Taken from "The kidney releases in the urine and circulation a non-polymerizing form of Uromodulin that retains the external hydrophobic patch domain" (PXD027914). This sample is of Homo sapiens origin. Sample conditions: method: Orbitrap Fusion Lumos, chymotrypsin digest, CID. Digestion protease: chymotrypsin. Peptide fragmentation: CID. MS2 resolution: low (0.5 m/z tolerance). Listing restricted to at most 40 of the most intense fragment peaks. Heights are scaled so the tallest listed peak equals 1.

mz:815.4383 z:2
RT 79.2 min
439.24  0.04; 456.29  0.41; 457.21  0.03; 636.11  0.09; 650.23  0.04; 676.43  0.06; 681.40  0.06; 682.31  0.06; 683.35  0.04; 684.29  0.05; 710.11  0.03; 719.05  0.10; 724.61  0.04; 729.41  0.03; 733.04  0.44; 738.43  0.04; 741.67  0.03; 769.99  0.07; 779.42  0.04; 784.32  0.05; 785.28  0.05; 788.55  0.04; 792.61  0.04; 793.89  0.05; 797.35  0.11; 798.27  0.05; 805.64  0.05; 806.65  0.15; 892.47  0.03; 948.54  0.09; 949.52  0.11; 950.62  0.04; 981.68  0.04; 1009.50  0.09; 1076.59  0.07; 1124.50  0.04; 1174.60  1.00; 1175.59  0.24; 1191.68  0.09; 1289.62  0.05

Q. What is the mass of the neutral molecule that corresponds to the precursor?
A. 1628.862 Da, i.e. (m/z − 1.00728) × 2.

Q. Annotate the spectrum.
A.
682.31,y5
892.47,y7 +PL
949.52,y8 +G
1174.60,y10 +PQ
1289.62,y11 +D
456.29,b4
681.40,b6 +PQ
738.43,b7 +G
948.54,b9 +PL
1076.59,b10 +K
1191.68,b11 +D
733.04,b13²⁺ +C(+57.02)I
806.65,p-H2O²⁺
457.21,b4 13C
950.62,y8 13C
1175.59,y10 13C

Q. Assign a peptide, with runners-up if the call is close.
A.
  KLVDPQGPLKDC(+57.02)IF (prob. 0.99)

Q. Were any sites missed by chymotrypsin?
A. 2 in total, after L2 and L9.